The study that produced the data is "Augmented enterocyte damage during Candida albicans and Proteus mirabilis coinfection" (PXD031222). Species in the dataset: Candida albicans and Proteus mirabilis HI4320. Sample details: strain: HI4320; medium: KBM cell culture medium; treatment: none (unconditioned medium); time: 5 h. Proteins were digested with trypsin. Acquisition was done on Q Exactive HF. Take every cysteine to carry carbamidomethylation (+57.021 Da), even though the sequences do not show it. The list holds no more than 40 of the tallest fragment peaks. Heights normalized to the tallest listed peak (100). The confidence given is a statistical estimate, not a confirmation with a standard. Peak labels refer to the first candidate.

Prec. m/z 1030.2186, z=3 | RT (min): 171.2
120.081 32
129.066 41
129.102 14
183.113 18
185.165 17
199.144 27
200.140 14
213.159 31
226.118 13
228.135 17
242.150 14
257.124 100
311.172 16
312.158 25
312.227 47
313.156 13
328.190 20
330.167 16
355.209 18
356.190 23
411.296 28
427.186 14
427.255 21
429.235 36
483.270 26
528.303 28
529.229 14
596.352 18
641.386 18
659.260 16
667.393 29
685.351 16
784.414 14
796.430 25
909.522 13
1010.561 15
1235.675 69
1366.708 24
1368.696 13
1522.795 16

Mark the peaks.
129.066 (b2), 129.102 (y1-H2O), 185.165 (internal IV-CO), 199.144 (internal VV), 200.140 (y2-H2O), 213.159 (internal IV), 226.118 (internal PQ), 228.135 (internal QV), 242.150 (internal IQ), 257.124 (b3), 312.158 (internal TDI-H2O), 312.227 (internal IVV), 330.167 (internal TDI), 355.209 (y3), 356.190 (b4), 411.296 (internal VVLV), 427.255 (internal DIVV), 429.235 (internal VTDI), 483.270 (y4), 596.352 (y5), 667.393 (y6), 685.351 (b7), 784.414 (b8), 796.430 (y7), 909.522 (y8), 1010.561 (y9), 1235.675 (y11), 1366.708 (y12), 1522.795 (y14)

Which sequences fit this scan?
1) GAQVTDIVVLVVAADDGVMPQTIEAIQHAK | high, 99%

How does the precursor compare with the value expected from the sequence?
The expected m/z is 1030.2164, making the error +2.1 ppm.

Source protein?
Translation initiation factor IF-2 (infB, B4F2B9, Proteus mirabilis), residues 484 to 513.

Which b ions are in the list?
b2, b3, b4, b7 and b8.

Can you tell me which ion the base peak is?
The peak at m/z 257.124 belongs to b3, i.e. the first 3 residues (GAQ), charge 1+.